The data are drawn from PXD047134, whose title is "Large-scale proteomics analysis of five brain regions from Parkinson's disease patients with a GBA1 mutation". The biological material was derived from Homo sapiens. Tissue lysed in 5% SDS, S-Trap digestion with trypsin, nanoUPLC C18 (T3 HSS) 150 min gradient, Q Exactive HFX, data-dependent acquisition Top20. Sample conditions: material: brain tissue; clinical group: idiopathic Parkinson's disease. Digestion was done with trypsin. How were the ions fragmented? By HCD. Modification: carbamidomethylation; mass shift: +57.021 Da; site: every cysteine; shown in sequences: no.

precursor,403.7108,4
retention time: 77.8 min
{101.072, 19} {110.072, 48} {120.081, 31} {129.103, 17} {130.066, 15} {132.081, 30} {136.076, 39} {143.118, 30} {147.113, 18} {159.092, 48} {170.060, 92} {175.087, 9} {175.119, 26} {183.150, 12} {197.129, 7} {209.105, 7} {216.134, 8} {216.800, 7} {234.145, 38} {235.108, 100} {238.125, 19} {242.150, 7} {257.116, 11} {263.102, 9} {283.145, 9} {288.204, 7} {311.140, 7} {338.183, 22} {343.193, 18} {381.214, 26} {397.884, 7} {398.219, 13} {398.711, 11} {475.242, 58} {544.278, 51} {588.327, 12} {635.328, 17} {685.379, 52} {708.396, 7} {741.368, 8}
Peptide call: WYAHQLQPIHYR
Estimated confidence: high
Mods: none
Elemental formula: C77H106N22O17
Calculated monoisotopic mass: 1610.8106 Da
Precursor error: +2.1 ppm
Cleavages seen: 6 of 11
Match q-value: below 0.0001
From protein: MAP kinase-activating death domain protein (MADD, Q8WXG6)
Residues: 582-593
Protein's organism: Homo sapiens
Neutral mass: 1610.814 Da
Marked peaks:
y3: 475.242
y5: 685.379
immonium W: 159.092
immonium H: 110.072
immonium Y: 136.076
y1: 175.119
y2: 338.183
y3 2+: 238.125
immonium Q: 101.072
y5 2+: 343.193
y4: 588.327
y6-NH3 2+: 398.711
y9 3+: 397.884